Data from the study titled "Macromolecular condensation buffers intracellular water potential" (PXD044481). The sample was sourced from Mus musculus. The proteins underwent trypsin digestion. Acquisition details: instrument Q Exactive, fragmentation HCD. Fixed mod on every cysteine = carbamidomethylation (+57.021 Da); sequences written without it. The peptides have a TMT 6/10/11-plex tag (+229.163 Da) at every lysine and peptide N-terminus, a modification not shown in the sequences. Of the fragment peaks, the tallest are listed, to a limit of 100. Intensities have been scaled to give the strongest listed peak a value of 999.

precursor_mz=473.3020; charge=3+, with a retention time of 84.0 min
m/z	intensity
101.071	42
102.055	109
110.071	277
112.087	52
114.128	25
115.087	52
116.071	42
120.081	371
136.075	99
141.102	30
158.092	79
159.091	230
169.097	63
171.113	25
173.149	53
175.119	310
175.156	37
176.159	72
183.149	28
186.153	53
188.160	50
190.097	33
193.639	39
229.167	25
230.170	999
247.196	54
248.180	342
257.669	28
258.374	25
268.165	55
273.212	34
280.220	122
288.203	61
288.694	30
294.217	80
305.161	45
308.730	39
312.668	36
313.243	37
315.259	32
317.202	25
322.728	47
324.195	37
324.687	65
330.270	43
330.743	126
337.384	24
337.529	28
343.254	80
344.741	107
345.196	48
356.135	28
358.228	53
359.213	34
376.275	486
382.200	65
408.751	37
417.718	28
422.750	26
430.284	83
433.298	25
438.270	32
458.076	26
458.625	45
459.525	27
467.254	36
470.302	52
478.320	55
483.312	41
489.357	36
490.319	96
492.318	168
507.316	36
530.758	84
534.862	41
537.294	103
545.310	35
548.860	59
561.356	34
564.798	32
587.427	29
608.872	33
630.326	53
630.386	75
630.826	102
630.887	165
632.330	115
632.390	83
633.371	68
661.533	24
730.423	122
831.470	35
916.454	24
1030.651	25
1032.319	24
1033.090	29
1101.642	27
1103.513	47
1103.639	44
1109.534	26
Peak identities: 112.087 -> Imm-R-NH3 | 120.081 -> Imm-F | 158.092 -> y(1)-NH3 | 175.119 -> y(1) | 230.170 -> tag ion | 294.217 -> b(1)++ | 305.161 -> y(2)-NH3 | 344.741 -> b(2)++ | 483.312 -> b(5)-H2O++ | 492.318 -> b(5)++ | 548.860 -> b(6)++ | 587.427 -> b(1) | 633.371 -> y(5) | 730.423 -> y(6) | 831.470 -> y(7)
What it could be: {"KTPPTLFR": 0.98}
Chemical formula: C61[13C]8H114N14[15N]2O15; Calculated mass: 1416.8859 Da; Mass error: -1.2 ppm; Intensity explained: 32%; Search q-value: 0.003; Neutral mass: 1416.884 Da